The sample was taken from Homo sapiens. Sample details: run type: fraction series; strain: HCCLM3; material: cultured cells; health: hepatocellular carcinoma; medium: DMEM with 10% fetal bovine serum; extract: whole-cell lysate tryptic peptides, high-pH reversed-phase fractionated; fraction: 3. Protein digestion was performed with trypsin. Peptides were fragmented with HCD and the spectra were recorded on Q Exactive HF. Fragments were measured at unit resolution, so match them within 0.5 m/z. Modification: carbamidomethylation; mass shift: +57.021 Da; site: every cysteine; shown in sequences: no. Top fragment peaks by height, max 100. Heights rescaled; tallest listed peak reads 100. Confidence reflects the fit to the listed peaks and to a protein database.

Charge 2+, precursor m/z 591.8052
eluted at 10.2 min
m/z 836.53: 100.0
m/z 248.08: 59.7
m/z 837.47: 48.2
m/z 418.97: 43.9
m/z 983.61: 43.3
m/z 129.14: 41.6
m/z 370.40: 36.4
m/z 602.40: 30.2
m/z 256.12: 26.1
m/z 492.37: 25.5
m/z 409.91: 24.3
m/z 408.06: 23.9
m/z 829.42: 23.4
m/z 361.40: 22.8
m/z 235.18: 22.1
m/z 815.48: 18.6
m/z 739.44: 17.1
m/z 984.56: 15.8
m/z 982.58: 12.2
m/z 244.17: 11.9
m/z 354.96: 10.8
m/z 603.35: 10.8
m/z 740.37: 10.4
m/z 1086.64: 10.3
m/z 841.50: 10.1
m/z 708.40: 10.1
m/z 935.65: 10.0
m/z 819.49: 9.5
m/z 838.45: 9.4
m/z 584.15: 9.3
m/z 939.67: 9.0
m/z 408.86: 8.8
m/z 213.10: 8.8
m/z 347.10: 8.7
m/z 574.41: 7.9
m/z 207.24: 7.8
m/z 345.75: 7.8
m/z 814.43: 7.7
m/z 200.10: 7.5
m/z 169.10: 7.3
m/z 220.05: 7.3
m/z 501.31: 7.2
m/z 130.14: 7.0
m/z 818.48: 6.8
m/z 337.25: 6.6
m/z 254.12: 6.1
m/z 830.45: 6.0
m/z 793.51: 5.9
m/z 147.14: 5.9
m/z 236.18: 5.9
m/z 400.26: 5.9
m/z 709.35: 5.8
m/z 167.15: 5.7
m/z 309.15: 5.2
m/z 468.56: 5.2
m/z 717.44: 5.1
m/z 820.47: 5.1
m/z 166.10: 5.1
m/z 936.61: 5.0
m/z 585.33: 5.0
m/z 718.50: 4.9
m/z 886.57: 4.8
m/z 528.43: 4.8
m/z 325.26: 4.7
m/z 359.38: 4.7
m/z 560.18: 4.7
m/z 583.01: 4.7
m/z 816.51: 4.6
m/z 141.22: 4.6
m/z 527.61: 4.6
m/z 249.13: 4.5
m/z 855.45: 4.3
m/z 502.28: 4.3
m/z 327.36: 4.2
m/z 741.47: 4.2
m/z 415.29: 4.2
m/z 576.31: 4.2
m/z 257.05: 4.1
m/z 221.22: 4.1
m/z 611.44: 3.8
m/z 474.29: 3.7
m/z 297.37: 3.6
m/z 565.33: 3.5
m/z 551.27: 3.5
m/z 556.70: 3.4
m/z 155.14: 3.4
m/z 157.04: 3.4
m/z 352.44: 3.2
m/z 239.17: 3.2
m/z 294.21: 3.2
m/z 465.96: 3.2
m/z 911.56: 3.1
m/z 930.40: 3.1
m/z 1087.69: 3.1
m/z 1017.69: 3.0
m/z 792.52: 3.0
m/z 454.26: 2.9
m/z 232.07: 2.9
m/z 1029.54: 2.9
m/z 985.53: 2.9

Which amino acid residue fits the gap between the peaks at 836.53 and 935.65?
That is a gap of 99.12, so it matches valine (V) (residue mass 99.07).

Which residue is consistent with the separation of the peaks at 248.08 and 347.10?
Subtraction gives 99.02, which matches the residue mass of valine (V) (99.07).

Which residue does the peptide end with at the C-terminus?
Lysine [K].

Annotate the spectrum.
147.14: y1 +K; 244.17: y2 +P; 400.26: y3 +R; 501.31: y4 +T; 602.40: y5 +T; 739.44: y6 +H; 370.40: y6(2+); 836.53: y7 +P; 418.97: y7(2+); 935.65: y8 +V; 248.08: b2 +SC; 347.10: b3 +V; 129.14: y1-H2O; 361.40: y6-H2O(2+); 818.48: y7-H2O; 819.49: y7-NH3; 409.91: y7-H2O(2+); 220.05: a2; 603.35: y5 13C; 740.37: y6 13C; 820.47: y7-NH3 13C; 837.47: y7 13C; 936.61: y8 13C

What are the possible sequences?
SCVPHTTRPK
Confidence in the match: 99%

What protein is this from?
Disks large homolog 2 (DLG2, Q15700), residues 707 to 716; the same sequence is also encoded elsewhere (other genes: 2).

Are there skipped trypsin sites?
Missed cleavages: none.

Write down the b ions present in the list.
b2 and b3.

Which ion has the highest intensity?
Ion y7 is the peak at m/z 836.53: the last 7 residues (PHTTRPK), charge 1+.